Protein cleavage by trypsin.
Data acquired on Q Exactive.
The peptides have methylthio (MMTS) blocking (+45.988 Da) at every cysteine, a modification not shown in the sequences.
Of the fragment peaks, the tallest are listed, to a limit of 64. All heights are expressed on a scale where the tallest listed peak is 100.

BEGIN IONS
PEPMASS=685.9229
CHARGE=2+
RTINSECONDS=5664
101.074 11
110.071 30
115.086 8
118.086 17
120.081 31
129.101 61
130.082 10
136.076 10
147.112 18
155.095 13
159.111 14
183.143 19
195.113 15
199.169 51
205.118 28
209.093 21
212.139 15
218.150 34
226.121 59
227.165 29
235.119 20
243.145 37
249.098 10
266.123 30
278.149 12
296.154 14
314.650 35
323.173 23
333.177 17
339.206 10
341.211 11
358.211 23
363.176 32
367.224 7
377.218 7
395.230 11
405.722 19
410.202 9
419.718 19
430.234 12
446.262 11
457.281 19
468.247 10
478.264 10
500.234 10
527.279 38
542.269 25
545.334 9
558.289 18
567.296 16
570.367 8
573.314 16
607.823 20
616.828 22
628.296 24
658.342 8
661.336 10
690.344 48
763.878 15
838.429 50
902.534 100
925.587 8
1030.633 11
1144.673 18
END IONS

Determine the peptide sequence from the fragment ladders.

From precursor m/z 685.9229 and charge 2+, the neutral mass comes to 1369.831 Da.

y ions, from the C-terminus, starting at water plus a proton (19.018):
y1 147.112: +128.094 = K
y2 218.150: +71.038 = A
y3 333.177: +115.027 = D
y4 446.262: +113.085 = L/I
y5 545.334: +99.072 = V
y ion 902.534: +357.200 = unidentified residues
y ion 1030.633: +128.099 = K
y ion 1144.673: +114.040 = N
Going from the last y ion to the whole peptide (MH+): 226.17 = tentatively L/I + L/I

So far the sequence reads [226.17 Da]NK[357.200 Da]VLDAK, with masses in place of the unread parts. Leu and Ile weigh the same, so both are written L.

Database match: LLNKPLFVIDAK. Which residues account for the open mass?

- LL: calculated 226.168, observed 226.17
- PLF: calculated 357.205, observed 357.200
Its calculated mass is 1369.833 Da, and the precursor gives 1369.831.

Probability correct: 0.99
Marked peaks: 120.08 is F immonium | 129.10 is y(1)-H2O | 147.11 is y(1) | 218.15 is y(2) | 333.18 is y(3) | 446.26 is y(4) | 545.33 is y(5) | 902.53 is y(8) | 925.59 is b(8) | 1030.63 is y(9) | 1144.67 is y(10)